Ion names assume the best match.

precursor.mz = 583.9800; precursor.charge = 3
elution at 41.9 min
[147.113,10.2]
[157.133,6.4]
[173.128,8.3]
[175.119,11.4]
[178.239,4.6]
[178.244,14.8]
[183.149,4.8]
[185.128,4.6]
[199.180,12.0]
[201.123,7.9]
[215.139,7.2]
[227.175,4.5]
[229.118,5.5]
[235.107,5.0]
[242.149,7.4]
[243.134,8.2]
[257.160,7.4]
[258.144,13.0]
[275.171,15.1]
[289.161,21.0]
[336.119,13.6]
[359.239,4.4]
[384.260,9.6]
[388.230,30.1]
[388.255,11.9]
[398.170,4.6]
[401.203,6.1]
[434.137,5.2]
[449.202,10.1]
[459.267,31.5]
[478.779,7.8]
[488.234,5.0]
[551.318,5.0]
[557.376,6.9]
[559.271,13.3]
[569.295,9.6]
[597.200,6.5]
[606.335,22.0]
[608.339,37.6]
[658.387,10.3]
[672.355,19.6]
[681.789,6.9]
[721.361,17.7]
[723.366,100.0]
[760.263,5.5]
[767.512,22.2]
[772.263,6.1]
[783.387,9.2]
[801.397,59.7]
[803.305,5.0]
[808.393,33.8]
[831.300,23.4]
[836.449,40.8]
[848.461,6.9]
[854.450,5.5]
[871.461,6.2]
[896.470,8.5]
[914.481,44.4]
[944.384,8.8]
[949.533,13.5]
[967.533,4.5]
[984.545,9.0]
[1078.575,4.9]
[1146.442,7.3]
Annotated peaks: 723.366 y6 | 801.397 b7 | 914.481 b8 | 836.449 y7 | 608.339 y5 | 672.355 b6 | 275.171 y2 | 336.119 internal N(deam)GY | 949.533 y8 | 559.271 b5 | 258.144 y2-NH3 | 199.180 internal LI-CO | 388.255 y3 | 147.113 y1 | 449.202 internal IN(deam)GY | 783.387 b7-H2O | 896.470 b8-H2O | 243.134 internal LE | 201.123 internal IN(deam)-CO | 257.160 y2-H2O | 242.149 internal IQ | 215.139 internal LE-CO | 157.133 internal AL-CO | 401.203 b7++ | 229.118 internal IN(deam) | 488.234 b4 | 551.318 y4 | 1078.575 y9 | 185.128 internal AL | 227.175 internal LI
Leading candidate: TKEEALELIN(deam)GYIQK
How sure: 99%
PTMs: deamidation on N10
Mass error: -0.8 ppm
Bonds covered: 11 of 14
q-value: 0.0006
Source protein: Peptidyl-prolyl cis-trans isomerase NIMA-interacting 1 (PIN1, Q13526)
Location: 81-95
Neutral mass: 1748.918 Da

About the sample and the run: The sample was taken from Homo sapiens. The sample: material: post mortem brain cortex. Proteolytic enzyme: trypsin. For these measurements the instrument was Orbitrap Fusion Lumos and fragmentation was done by HCD.